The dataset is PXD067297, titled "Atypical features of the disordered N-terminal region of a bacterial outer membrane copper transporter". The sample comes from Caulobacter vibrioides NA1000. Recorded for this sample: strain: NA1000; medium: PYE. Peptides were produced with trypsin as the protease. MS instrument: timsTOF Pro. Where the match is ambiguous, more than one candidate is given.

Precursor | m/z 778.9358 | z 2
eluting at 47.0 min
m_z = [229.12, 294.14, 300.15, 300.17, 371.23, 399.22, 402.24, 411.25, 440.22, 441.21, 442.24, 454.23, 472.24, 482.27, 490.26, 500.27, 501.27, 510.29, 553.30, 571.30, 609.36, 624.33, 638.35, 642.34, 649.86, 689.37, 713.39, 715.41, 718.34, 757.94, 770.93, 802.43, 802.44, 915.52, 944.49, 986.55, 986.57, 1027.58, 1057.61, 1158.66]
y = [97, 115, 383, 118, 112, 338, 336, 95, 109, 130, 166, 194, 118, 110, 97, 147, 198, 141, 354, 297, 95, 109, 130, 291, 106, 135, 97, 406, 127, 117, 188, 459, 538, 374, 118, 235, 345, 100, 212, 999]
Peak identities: {"y3 +VQR": 402.24, "y6 +DVV": 715.41, "y7 +S": 802.44, "y8 +I": 915.52, "y9 +A": 986.57, "y10 +A": 1057.61, "y11 +T": 1158.66, "b2 +LD": 229.12, "b3 +A": 300.15, "b4 +V": 399.22, "b5 +T": 500.27, "b6 +A": 571.30, "b7 +A": 642.34, "y14-H2O²⁺": 713.39, "b6-H2O": 553.30, "b7-H2O": 624.33, "a4": 371.23}
Call: LDAVTAAISDVVVQR
Match confidence: 99%
Modified residues: none | Precursor error: +0.0 ppm | Bond coverage: 9 of 14 | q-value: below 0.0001 | Protein match: Thymidylate kinase (tmk, Q9RQJ9) | Order not fixed by the main ion series: L1-D2, D10-V12, V13-R15